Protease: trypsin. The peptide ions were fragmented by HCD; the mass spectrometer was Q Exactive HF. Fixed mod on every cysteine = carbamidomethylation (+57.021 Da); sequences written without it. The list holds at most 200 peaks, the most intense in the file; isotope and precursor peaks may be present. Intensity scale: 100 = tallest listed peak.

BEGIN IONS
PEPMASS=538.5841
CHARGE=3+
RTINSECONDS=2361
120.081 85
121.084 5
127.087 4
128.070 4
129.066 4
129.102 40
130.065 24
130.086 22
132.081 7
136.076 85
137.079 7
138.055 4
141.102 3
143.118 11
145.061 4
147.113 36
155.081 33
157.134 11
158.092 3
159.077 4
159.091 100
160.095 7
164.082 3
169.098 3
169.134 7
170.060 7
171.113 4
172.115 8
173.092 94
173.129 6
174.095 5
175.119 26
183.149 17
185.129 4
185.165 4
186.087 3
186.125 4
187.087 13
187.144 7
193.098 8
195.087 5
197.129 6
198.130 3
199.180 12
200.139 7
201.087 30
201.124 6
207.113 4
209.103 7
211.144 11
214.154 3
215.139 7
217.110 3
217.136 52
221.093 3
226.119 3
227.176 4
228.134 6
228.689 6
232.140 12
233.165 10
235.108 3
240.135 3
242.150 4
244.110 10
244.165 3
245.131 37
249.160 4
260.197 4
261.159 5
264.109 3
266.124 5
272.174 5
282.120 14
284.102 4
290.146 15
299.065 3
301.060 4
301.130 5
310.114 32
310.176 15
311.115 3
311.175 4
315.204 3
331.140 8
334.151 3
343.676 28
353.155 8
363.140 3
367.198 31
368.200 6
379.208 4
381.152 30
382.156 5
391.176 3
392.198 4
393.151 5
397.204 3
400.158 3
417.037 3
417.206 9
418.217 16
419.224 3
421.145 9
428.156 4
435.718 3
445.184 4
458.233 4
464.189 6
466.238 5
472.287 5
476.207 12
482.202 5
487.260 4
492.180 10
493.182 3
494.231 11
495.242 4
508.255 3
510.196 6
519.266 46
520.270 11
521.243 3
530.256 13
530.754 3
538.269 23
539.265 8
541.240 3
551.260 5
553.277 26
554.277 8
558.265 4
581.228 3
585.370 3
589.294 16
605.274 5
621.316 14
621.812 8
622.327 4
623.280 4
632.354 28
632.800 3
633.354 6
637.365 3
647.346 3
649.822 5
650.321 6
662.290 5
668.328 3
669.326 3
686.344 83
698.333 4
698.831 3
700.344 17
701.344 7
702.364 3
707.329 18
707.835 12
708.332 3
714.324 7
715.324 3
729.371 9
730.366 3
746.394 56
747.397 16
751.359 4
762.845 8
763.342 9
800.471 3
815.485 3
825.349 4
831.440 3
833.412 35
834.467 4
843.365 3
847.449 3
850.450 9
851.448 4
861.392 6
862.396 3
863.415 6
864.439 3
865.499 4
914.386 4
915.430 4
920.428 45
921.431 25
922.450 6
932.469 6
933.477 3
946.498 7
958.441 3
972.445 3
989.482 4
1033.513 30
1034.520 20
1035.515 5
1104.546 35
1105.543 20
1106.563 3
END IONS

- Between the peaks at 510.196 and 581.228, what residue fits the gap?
  Difference 71.032, in line with alanine (A) (residue mass 71.037).

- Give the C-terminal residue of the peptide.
  Lysine (K).

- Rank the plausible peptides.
  AEN[+0.9840]GHAIGYFWGYK
Certainty: firm, 98%

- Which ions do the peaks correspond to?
  159.09 (imm(W)) | 173.09 (a2) | 136.08 (imm(Y)) | 120.08 (imm(F)) | 920.43 (y7) | 129.10 (y1-H2O) | 147.11 (y1) | 1104.55 (y9) | 310.11 (int N[+0.9840]GH) | 367.20 (y3) | 1033.51 (y8) | 201.09 (b2) | 381.15 (int N[+0.9840]GHA) | 553.28 (y4) | 921.43 (y7 iso1) | 130.09 (y1-NH3) | 1105.54 (y9 iso1) | 1034.52 (y8 iso1) | 707.33 (y12 2+) | 700.34 (y5) | 310.18 (y2) | 707.84 (y12 2+ iso1) | 157.13 (int AI-CO) | 143.12 (int IG-CO) | 492.18 (b5-H2O) | 244.11 (int WG) | 763.34 (y13-NH3 2+) | 554.28 (y4 iso1) | 762.85 (y13-H2O 2+) | 193.10 (int GY-CO) | 160.10 (imm(W) iso1) | 701.34 (y5 iso1) | 137.08 (imm(Y) iso1) | 209.10 (int HA) | 510.20 (b5) | 368.20 (y3 iso1) | 650.32 (y11 2+ iso1) | 863.42 (y6) | 174.10 (a2 iso1) | 195.09 (int GH) | 266.12 (int GHA) | 121.08 (imm(F) iso1) | 482.20 (a5) | 649.82 (y11 2+) | 1035.52 (y8 iso2) | 382.16 (int N[+0.9840]GHA iso1) | 242.15 (int AIG) | 185.13 (int AI) | 171.11 (int IG) | 379.21 (int GHAI) | 311.12 (int N[+0.9840]GH iso1) | 391.18 (int FWG) | 581.23 (b6) | 493.18 (b5-H2O iso1) | 221.09 (int GY) | 708.33 (y12 2+ iso2)

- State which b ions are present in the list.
  b2, b5 and b6.